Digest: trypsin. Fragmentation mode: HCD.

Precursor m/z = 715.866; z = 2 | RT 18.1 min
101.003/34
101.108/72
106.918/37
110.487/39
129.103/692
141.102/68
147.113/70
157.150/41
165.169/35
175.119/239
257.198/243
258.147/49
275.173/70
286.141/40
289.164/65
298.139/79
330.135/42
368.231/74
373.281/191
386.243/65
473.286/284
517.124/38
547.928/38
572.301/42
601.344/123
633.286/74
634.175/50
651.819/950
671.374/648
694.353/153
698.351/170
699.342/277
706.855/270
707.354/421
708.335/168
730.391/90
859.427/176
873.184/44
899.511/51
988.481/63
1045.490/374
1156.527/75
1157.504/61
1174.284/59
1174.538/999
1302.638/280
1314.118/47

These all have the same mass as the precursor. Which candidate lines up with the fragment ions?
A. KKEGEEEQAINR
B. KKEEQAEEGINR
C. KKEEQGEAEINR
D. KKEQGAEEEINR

A fits best. b and y ions matched to peaks: 14 for A, 8 for B, 8 for C and 8 for D.

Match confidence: 0.99
Peak annotations:
- a1, 101.11
- y1, 175.12
- b2, 257.20
- int. KE, 258.15
- y2, 289.16
- b3-18, 368.23
- b3, 386.24
- y4, 473.29
- b5, 572.30
- y5, 601.34
- y11^2+, 651.82
- precursor-18^2+, 706.86
- precursor-17^2+, 707.35
- y6, 730.39
- y7, 859.43
- y8, 988.48
- y9, 1045.49
- y10-18, 1156.53
- y10-17, 1157.50
- y10, 1174.54
- y11, 1302.64